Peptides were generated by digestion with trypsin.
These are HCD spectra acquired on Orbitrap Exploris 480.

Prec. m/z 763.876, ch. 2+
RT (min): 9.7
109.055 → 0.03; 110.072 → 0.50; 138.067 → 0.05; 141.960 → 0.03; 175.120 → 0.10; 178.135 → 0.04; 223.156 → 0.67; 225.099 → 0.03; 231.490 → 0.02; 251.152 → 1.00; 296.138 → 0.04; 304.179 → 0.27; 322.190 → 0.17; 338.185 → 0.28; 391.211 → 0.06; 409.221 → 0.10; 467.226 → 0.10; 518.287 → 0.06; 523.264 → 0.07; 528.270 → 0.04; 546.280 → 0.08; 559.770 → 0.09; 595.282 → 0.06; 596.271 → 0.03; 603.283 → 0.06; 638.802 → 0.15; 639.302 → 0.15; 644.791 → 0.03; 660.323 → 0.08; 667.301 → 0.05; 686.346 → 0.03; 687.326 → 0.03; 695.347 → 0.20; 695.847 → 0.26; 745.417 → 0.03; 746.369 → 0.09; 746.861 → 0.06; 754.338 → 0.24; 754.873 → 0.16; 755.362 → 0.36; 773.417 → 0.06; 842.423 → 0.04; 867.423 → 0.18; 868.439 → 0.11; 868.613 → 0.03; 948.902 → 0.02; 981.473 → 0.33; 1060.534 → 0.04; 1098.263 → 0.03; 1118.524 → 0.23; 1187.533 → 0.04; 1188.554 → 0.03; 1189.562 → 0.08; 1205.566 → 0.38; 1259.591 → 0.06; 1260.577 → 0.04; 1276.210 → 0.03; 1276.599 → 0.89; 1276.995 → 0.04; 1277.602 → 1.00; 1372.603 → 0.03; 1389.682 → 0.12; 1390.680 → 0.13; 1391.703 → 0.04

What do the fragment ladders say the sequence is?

Given a precursor m/z of 763.876 and a charge of 2+, the neutral mass equals 1525.737 Da.

y ions: C-terminus first, starting mass water plus a proton (19.018):
y1 175.120: +156.102 = R
y2 338.185: +163.065 = Y
y3 467.226: +129.041 = E
y4 596.271: +129.045 = E
y5 667.301: +71.030 = A
y6 754.338: +87.037 = S
y7 867.423: +113.085 = L/I
y8 981.473: +114.050 = N
y9 1118.524: +137.051 = H
y10 1205.566: +87.042 = S
y11 1276.599: +71.033 = A
y12 1389.682: +113.083 = L/I
MH+ - last y ion: 137.06 = H

We read the b series from the N-terminus, starting from a proton (1.007):
b2 251.152: +250.145 = a gap that fits H + L/I (order open)
b3 322.190: +71.038 = A
b4 409.221: +87.031 = S
b5 546.280: +137.059 = H
b6 660.323: +114.043 = N
b7 773.417: +113.094 = L/I
b 1060.534: +287.117 = a gap that fits T + W (order open)
b 1189.562: +129.028 = E
From: last b ion; to: whole peptide (MH+ - H2O); difference: 319.17 = a gap that fits R + Y (order open)

The matching peptide is HLASHNLSAEEYR; 1525.727 Da is its calculated mass. These steps cannot tell L from I.

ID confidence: high
Annotated peaks: 1277.602 = y11 13C | 251.152 = b2 | 1276.599 = y11 | 223.156 = a2 | 110.072 = imm(H) | 1205.566 = y10 | 755.362 = precursor-NH3^2 | 981.473 = y8 | 338.185 = y2 | 304.179 = b3-H2O | 695.847 = y12^2 13C | 754.338 = y6 | 1118.524 = y9 | 695.347 = y12^2 | 867.423 = y7 | 322.190 = b3 | 754.873 = precursor-H2O^2 | 639.302 = y11^2 13C | 638.802 = y11^2 | 1390.680 = y12 13C | 1389.682 = y12 | 409.221 = b4 | 467.226 = y3 | 175.120 = y1 | 559.770 = y9^2 | 1189.562 = b11 | 546.280 = b5 | 660.323 = b6 | 603.283 = y10^2 | 391.211 = b4-H2O | 518.287 = a5 | 595.282 = b11^2 | 773.417 = b7 | 667.301 = y5 | 1187.533 = y10-H2O | 842.423 = b8-H2O | 1060.534 = b10 | 528.270 = b5-H2O | 296.138 = internal-ASH | 745.417 = a7 | 225.099 = internal-SH | 686.346 = y12-H2O^2 | 596.271 = y4